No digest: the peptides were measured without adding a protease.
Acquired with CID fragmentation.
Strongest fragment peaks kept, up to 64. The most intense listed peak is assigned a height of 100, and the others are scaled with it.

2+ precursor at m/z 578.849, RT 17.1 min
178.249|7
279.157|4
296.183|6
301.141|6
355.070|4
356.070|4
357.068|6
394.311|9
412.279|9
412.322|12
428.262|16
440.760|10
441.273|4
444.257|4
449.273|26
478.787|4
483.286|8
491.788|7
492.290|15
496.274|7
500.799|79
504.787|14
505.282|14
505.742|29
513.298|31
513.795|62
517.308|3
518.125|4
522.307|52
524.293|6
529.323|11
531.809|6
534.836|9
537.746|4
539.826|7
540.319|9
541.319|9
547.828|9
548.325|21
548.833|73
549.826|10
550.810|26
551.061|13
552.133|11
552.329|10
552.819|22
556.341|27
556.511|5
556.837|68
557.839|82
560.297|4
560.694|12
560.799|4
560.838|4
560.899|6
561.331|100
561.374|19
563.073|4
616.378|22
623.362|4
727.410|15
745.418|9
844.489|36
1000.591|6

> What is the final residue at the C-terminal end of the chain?
Residue: leucine or isoleucine (L/I).

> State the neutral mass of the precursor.
A neutral mass of 1155.683 Da follows from (m/z − 1.00728) × 2.

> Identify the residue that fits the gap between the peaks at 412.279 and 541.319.
Taking the difference yields 129.040, in agreement with glutamate (E), residue mass 129.043.

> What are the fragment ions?
y8(2+) at 500.799, y7 at 844.489, b8(2+) at 513.298, b7(2+) at 449.273, y5 at 616.378, y6-H2O at 727.410, y8-NH3(2+) at 492.290, b8-NH3(2+) at 504.787, b7-NH3(2+) at 440.760, b4 at 541.319, b3 at 412.279, y6 at 745.418, y8-H2O(2+) at 491.788, y8 at 1000.591, b4-NH3 at 524.293, b2-NH3 at 296.183, b5-NH3 at 623.362, y4 at 517.308

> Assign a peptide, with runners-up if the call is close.
RRVEVTRQL
Probability: 99%

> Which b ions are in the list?
b3, b4, b7 and b8.

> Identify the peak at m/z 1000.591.
m/z 1000.591 corresponds to y8, i.e. the last 8 residues (RVEVTRQL), charge 1+.

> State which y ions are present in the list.
y4, y5, y6, y7 and y8.